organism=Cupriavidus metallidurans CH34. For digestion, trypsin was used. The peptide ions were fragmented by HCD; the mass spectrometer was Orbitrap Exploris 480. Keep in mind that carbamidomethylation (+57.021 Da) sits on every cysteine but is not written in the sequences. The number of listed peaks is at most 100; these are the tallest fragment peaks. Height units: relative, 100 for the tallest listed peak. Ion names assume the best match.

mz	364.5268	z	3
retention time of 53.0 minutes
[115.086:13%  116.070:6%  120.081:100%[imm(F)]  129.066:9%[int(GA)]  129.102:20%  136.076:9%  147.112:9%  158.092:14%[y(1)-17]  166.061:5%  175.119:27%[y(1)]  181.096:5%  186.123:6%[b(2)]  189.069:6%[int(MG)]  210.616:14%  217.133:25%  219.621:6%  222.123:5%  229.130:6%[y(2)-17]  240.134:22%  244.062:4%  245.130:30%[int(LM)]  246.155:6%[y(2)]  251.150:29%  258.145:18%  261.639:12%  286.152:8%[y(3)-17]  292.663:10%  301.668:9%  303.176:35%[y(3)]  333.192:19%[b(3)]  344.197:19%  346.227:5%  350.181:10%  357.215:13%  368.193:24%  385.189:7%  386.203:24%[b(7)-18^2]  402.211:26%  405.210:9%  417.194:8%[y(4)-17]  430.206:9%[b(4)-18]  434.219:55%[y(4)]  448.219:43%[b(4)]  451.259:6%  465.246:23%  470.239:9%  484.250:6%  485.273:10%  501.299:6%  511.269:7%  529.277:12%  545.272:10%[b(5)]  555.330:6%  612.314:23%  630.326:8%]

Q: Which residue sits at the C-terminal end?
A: Arginine, i.e. R.

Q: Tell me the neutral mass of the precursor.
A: The m/z less the proton mass (1.00728), all multiplied by 3, is 1090.559 Da.

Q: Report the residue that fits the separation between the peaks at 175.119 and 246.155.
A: It works out to 71.036, which fits alanine (A) (residue mass 71.037).

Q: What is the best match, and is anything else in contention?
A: KGFDPLMGAR (firm)

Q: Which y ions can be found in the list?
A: y1, y2, y3 and y4.